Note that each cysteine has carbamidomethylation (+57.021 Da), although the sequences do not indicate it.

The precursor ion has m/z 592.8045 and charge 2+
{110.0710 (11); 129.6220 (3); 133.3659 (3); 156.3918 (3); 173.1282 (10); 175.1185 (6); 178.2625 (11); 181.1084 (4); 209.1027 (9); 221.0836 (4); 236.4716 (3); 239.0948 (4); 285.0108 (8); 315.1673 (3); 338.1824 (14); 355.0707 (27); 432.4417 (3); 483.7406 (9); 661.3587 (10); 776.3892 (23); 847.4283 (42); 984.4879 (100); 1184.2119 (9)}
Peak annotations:
- immonium H, 110.07
- a2, 173.13
- y1, 175.12
- int HA-CO, 181.11
- int HA, 209.10
- b3, 338.18
- y9-H2O++, 483.74
- y6, 661.36
- y7, 776.39
- y8, 847.43
- y9, 984.49
ID: TVHADTSAVQR
Estimated confidence: high, 99%
Modified residues: none | Formula: C48H81N17O18 | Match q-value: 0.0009 | Protein match: AP-1 complex subunit gamma (AP-1gamma, Q7KVR8) | Position in protein: 382-392 | Observed mass: 1183.594 Da | Stretches of unproven order: T1-V2, T6-Q10

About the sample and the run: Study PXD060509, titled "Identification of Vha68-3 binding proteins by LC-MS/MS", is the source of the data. Sample source (organism): Drosophila melanogaster. Conditions of this sample: strain: S2 cell line; material: cells; extract: anti-HA immunoprecipitate, in-gel digest. The proteins underwent trypsin digestion. Instrument = Orbitrap Fusion Lumos. Fragment m/z values are singly charged equivalents where a charge could be assigned, and as recorded otherwise.